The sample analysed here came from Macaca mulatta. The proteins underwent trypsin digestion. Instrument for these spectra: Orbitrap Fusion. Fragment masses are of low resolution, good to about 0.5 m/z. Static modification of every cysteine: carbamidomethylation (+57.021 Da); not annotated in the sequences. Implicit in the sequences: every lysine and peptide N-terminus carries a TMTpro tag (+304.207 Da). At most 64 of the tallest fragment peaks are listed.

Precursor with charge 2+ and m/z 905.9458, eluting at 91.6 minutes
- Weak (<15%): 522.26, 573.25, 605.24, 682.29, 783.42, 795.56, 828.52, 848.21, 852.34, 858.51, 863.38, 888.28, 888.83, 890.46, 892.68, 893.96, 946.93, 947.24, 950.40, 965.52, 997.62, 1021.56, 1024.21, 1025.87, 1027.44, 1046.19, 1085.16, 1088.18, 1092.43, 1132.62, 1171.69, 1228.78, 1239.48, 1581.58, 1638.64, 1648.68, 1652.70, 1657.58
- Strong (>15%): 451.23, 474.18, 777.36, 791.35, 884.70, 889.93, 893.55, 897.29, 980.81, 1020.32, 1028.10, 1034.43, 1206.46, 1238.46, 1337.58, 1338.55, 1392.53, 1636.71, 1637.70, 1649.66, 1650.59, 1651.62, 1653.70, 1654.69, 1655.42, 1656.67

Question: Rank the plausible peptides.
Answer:
1. NWGEGWGFVPSDR (very high)

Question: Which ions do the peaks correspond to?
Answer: 474.18: y4, 573.25: y5, 777.36: y7, 1020.32: y9, 1206.46: y11, 1392.53: y12, 605.24: b2, 791.35: b4, 848.21: b5, 1034.43: b6, 1238.46: b8, 1337.58: b9, 1636.71: b12, 897.29: precursor-H2O 2+, 1239.48: b8 iso1, 1338.55: b9 iso1, 1637.70: b12 iso1

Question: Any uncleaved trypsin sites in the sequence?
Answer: No, none.

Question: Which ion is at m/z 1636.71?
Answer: Identity of m/z 1636.71: b12 - the first 12 residues (NWGEGWGFVPSD), charge 1+.

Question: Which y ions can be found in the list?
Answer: y4, y5, y7, y9, y11 and y12.